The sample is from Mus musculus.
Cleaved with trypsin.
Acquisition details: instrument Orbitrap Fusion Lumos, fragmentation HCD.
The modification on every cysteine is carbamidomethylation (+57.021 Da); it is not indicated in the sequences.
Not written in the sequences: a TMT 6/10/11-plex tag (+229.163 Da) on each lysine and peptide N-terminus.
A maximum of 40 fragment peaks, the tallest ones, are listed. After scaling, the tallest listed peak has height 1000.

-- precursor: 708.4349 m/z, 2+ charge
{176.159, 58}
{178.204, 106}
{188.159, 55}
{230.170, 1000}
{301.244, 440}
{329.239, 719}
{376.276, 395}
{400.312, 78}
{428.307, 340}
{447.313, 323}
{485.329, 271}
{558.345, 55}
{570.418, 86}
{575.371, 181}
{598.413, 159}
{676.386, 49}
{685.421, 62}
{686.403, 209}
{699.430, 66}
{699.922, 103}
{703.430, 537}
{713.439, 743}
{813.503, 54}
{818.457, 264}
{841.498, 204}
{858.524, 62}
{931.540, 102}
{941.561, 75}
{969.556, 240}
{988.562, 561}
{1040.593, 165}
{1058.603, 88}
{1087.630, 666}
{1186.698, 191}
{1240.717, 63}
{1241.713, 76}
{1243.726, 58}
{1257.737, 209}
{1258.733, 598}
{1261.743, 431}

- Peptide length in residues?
  Length: 9 residues.

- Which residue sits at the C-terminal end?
  Lysine (K)

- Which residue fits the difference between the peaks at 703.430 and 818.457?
  The step is 115.027; aspartate (D) has residue mass 115.027 and matches it.

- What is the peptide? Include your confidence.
  VVGLDQQAK
Confidence: confident, 99%

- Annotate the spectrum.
  230.17 [tag ion], 301.24 [a1], 329.24 [b1], 376.28 [y1], 400.31 [a2], 428.31 [b2], 447.31 [y2], 485.33 [b3], 558.35 [y3-NH3], 570.42 [a4], 575.37 [y3], 598.41 [b4], 685.42 [y4-H2O], 686.40 [y4-NH3], 699.43 [parent-H2O²⁺], 699.92 [parent-NH3²⁺], 703.43 [y4], 713.44 [b5], 813.50 [a6], 818.46 [y5], 841.50 [b6], 931.54 [y6], 941.56 [a7], 969.56 [b7], 988.56 [y7], 1040.59 [b8], 1087.63 [y8]

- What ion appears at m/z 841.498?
  m/z 841.498 is due to b6, that is, the first 6 residues (VVGLDQ), charge 1+.

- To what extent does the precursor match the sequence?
  The theoretical value, m/z 708.4348, yields a relative error of +0.2 ppm.

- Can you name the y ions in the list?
  y1, y2, y3, y4, y5, y6, y7 and y8.

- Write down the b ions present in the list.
  b1, b2, b3, b4, b5, b6, b7 and b8.